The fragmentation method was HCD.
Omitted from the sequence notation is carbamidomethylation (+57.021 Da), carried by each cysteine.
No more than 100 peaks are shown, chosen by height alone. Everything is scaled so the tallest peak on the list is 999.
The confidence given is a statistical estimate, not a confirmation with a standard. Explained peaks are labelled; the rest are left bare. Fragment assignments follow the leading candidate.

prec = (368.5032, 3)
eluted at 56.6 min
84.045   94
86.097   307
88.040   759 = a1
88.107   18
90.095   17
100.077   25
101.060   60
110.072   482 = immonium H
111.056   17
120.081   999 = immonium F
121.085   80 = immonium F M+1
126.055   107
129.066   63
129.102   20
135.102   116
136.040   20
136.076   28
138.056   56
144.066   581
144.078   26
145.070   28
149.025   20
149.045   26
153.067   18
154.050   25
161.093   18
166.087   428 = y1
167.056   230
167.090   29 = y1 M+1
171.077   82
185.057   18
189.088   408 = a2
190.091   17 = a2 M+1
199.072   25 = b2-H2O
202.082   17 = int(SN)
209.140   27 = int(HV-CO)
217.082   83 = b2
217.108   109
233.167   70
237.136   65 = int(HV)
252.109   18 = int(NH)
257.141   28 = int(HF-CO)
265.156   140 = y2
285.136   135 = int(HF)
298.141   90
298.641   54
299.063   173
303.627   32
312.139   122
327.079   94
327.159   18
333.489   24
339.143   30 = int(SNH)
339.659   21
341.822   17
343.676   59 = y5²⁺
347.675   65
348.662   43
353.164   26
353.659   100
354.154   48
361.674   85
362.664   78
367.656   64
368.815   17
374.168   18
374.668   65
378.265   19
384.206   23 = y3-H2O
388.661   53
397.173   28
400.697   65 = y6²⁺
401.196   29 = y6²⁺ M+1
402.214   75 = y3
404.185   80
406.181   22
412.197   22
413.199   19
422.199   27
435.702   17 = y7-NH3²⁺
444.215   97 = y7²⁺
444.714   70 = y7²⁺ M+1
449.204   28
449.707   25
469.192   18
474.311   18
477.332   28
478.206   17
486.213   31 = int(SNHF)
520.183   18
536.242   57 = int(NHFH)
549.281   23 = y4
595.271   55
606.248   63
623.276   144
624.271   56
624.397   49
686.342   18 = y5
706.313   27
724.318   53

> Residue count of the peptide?
9 residues in total.

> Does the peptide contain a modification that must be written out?
No, none.

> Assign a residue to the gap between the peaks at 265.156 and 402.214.
The distance between the peaks is 137.058, which fits the residue mass of histidine (H), 137.059.

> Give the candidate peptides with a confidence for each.
DTSNHFHVF, 0.99

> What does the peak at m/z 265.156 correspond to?
Identity of m/z 265.156: y2 - the last 2 residues (VF), charge 1+.

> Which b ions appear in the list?
b2.

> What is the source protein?
Nucleolysin TIAR (TIAL1, Q01085), residues 92 to 100.

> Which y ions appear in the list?
y1, y2, y3, y4, y5, y6 and y7.